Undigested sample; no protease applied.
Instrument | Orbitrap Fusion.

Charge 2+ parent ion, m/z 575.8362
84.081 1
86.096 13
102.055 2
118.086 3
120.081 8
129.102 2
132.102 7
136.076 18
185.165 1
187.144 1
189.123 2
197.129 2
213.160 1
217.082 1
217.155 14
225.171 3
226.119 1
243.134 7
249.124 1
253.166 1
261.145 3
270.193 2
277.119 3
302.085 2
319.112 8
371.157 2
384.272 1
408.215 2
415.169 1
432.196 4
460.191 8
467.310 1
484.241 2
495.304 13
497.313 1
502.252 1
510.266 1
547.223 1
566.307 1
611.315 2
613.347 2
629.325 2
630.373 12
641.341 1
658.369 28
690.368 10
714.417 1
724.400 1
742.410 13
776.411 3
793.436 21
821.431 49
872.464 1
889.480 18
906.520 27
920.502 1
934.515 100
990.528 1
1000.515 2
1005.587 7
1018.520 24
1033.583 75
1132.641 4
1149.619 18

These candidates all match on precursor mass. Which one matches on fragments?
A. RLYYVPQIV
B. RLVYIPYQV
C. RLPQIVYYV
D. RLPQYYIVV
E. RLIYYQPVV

(D)
Matched b and y ions per candidate: 4 for A, 3 for B, 4 for C, 8 for D and 5 for E.

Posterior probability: 0.99
Matched peaks: imm(L/I) = 86.096, y(1) = 118.086, imm(Y) = 136.076, int. IV-28 = 185.165, int. IV = 213.160, y(2) = 217.155, int. PQ = 226.119, b(2)-17 = 253.166, b(2) = 270.193, a(4) = 467.310, b(4) = 495.304, a(5) = 630.373, b(5)-17 = 641.341, b(5) = 658.369, a(6) = 793.436, b(6) = 821.431, a(7) = 906.520, b(7) = 934.515, a(8) = 1005.587, b(8) = 1033.583
Likely interfering peptide: KVDQGTLFEL/2 at m/z 575.31, with y(1) = 132.102, y(2) = 261.145, y(3) = 408.215, b(6) = 629.325, b(7) = 742.410, b(8) = 889.480, b(9) = 1018.520